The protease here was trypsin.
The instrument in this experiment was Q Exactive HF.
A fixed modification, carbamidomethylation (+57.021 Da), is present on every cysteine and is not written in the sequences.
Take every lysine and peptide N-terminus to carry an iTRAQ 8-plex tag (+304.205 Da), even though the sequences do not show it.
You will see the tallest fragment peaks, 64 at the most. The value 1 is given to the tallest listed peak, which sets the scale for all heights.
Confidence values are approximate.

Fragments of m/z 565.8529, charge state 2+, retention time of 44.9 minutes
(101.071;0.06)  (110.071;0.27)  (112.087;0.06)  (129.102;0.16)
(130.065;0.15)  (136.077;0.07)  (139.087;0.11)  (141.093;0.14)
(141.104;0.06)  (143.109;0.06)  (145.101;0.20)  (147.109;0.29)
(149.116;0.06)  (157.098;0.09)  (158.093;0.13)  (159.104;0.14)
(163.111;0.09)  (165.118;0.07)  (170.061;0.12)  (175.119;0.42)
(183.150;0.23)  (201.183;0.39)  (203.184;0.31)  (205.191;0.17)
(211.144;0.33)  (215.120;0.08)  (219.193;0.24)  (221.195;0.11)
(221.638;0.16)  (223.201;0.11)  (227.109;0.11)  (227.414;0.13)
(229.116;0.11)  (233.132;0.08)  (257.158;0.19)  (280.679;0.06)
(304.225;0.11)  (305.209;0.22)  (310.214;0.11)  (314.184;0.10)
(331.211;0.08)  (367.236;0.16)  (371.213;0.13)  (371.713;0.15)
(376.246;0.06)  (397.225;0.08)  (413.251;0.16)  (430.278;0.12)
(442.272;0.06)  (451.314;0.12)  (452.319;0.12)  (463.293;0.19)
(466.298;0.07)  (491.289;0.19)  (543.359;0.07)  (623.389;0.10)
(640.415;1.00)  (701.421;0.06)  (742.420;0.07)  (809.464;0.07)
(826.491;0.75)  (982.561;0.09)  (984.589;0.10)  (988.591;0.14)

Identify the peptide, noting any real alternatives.
WPIVGVR
Certainty: fairly high, 95%

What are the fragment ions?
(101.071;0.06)[n/a]  (110.071;0.27)[n/a]  (112.087;0.06)[imm R-NH3]  (129.102;0.16)[n/a]
(130.065;0.15)[n/a]  (136.077;0.07)[n/a]  (139.087;0.11)[n/a]  (141.093;0.14)[n/a]
(141.104;0.06)[n/a]  (143.109;0.06)[n/a]  (145.101;0.20)[n/a]  (147.109;0.29)[n/a]
(149.116;0.06)[n/a]  (157.098;0.09)[n/a]  (158.093;0.13)[y1-NH3]  (159.104;0.14)[n/a]
(163.111;0.09)[n/a]  (165.118;0.07)[n/a]  (170.061;0.12)[n/a]  (175.119;0.42)[y1]
(183.150;0.23)[n/a]  (201.183;0.39)[n/a]  (203.184;0.31)[n/a]  (205.191;0.17)[n/a]
(211.144;0.33)[n/a]  (215.120;0.08)[n/a]  (219.193;0.24)[n/a]  (221.195;0.11)[n/a]
(221.638;0.16)[n/a]  (223.201;0.11)[n/a]  (227.109;0.11)[n/a]  (227.414;0.13)[n/a]
(229.116;0.11)[n/a]  (233.132;0.08)[n/a]  (257.158;0.19)[y2-NH3]  (280.679;0.06)[n/a]
(304.225;0.11)[n/a]  (305.209;0.22)[n/a]  (310.214;0.11)[int. PIV]  (314.184;0.10)[y3-NH3]
(331.211;0.08)[y3]  (367.236;0.16)[int. PIVG]  (371.213;0.13)[n/a]  (371.713;0.15)[n/a]
(376.246;0.06)[n/a]  (397.225;0.08)[n/a]  (413.251;0.16)[y4-NH3]  (430.278;0.12)[y4]
(442.272;0.06)[n/a]  (451.314;0.12)[n/a]  (452.319;0.12)[n/a]  (463.293;0.19)[a1]
(466.298;0.07)[n/a]  (491.289;0.19)[b1]  (543.359;0.07)[y5]  (623.389;0.10)[y6-NH3]
(640.415;1.00)[y6]  (701.421;0.06)[b3]  (742.420;0.07)[n/a]  (809.464;0.07)[n/a]
(826.491;0.75)[n/a]  (982.561;0.09)[n/a]  (984.589;0.10)[n/a]  (988.591;0.14)[n/a]

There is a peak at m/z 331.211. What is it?
The m/z 331.211 peak is y3, meaning the last 3 residues (GVR), charge 1+.

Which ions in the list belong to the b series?
b1 and b3.

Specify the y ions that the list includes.
y1, y3, y4, y5 and y6.